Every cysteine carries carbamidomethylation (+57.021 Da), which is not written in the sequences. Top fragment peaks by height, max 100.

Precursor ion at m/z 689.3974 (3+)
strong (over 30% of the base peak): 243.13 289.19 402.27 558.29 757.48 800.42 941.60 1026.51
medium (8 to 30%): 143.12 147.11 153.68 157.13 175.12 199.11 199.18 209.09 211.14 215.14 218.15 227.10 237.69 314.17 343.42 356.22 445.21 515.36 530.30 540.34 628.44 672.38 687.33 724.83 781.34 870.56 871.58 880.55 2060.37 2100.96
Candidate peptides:
1. IPEFAIEPEVALELLIAAK (confidence 99%)
PTMs: none
Mass error: -0.4 ppm
Share of listed intensity explained: 74%
Protein: Elongin-C (PTTT1_LOCUS2970, A0A8J9X0Z1)
Taxon: Phaeodactylum tricornutum
Neutral mass: 2065.170 Da
Order taken from the database: I1-P2, E3-A5, I6-E7, P8-E9
Assigned peaks: {"147.11": "y1 +K", "218.15": "y2 +A", "289.19": "y3 +A", "402.27": "y4 +I", "515.36": "y5 +L", "628.44": "y6 +L", "757.48": "y7 +E", "870.56": "y8 +L", "941.60": "y9 +A", "211.14": "b2 +IP", "558.29": "b5 +EFA", "800.42": "b7 +IE", "1026.51": "b9 +PE", "530.30": "a5", "199.11": "int. PE-CO", "209.09": "int. PE-H2O", "215.14": "int. IE-CO", "227.10": "int. PE", "243.13": "int. IE", "314.17": "int. AIE", "356.22": "int. LEL", "445.21": "int. PEFA", "687.33": "int. PEFAIE"}

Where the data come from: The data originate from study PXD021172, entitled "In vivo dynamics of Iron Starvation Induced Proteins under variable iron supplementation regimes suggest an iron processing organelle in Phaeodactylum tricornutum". The analysed material came from Phaeodactylum tricornutum. Protease: trypsin. Data were collected on Q Exactive Plus.